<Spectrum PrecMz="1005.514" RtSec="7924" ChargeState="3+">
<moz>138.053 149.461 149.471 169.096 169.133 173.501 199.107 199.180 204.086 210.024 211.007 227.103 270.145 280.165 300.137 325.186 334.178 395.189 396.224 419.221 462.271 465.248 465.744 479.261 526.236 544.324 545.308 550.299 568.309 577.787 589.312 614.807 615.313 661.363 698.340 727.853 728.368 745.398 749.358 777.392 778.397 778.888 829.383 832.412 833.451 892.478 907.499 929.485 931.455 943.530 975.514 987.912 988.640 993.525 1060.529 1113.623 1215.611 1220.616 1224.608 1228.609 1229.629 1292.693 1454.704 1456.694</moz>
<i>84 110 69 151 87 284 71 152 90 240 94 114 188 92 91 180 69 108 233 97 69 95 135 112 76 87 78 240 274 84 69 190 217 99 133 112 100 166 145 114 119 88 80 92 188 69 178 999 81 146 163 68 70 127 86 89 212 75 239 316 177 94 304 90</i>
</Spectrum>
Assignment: TAPVQAPPAPVTVTETPEPAMPSGVYRPPG
Confidence in the match: 0.90
PTMs: none | Monoisotopic mass: 3013.5219 Da | Intensity explained: 53% | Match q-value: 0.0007 | Protein's organism: Mus musculus | Specificity: one end was not made by the enzyme | Order taken from the database: T1-P3, V4-A6, P7-A9, P10-E15, P17-E18, P19-A20, P22-S23, G24-V25, Y26-G30
Peak labels: 169.10 internal-AP | 199.11 internal-TP | 227.10 internal-PE | 270.15 b(3) | 300.14 internal-PAM | 325.19 internal-PVQ | 396.22 internal-APVQ | 462.27 internal-PPAPV | 465.25 y(9)^2+ | 479.26 b(5)-H2O | 526.24 internal-PEPAM | 550.30 b(6)-H2O | 568.31 b(6) | 589.31 y(5) | 614.81 y(12)^2+ | 615.31 y(12)^2+ iso1 | 727.85 y(14)^2+ | 728.37 y(7)-NH3 | 745.40 y(7) | 778.40 y(15)^2+ | 833.45 b(9) | 929.49 y(9) | 1060.53 y(10) | 1215.61 y(24)-NH3^2+ | 1228.61 y(12) | 1454.70 y(14)

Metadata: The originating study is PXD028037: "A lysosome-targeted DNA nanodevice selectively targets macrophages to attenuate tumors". The material is from Mus musculus. Enzyme: trypsin. For these measurements the instrument was Orbitrap Fusion Lumos and fragmentation was done by HCD.